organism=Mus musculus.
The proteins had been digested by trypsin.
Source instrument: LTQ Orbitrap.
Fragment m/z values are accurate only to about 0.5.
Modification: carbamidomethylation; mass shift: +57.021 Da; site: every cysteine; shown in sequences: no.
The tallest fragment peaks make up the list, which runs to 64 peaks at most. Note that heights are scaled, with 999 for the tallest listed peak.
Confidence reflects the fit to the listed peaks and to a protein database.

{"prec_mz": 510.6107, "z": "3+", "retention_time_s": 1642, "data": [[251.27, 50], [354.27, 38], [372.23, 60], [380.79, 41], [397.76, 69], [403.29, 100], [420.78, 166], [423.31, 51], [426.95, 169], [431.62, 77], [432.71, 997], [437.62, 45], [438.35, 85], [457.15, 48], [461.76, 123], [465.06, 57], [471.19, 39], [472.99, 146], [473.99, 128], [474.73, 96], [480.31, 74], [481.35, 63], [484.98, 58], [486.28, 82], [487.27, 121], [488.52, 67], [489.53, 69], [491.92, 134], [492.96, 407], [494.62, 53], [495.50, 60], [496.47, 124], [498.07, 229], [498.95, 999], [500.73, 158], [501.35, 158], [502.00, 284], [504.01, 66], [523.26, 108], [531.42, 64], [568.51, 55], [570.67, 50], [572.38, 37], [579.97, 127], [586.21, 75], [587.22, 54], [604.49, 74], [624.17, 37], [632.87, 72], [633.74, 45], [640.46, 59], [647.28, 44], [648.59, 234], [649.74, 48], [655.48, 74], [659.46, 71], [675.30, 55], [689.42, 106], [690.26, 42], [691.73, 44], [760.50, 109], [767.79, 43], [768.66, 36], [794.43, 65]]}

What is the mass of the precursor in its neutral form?
Evaluating 3 × (m/z − 1.00728) gives 1528.810 Da.

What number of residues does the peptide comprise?
Length: 13 residues.

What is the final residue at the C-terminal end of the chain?
K, that is, lysine.

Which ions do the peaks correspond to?
403.29 [y3]; 432.71 [y11+++]; 461.76 [y12+++]; 472.99 [y8++]; 500.73 [b9++]; 523.26 [y9++]; 531.42 [y4]; 579.97 [y10++]; 586.21 [b5]; 648.59 [y11++]; 659.46 [y5]; 689.42 [b12++]; 760.50 [y6]

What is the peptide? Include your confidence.
FSHITPSTQQHLK(+6) - 99%

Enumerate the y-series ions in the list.
y3, y4, y5, y6, y8, y9, y10, y11 and y12.

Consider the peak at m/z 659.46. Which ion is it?
The ion y5 gives the peak at m/z 659.46; it corresponds to the last 5 residues (QQHLK), charge 1+.

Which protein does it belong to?
Bax inhibitor 1 (Tmbim6, Q9D2C7), residues 16 to 28.

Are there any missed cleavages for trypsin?
None.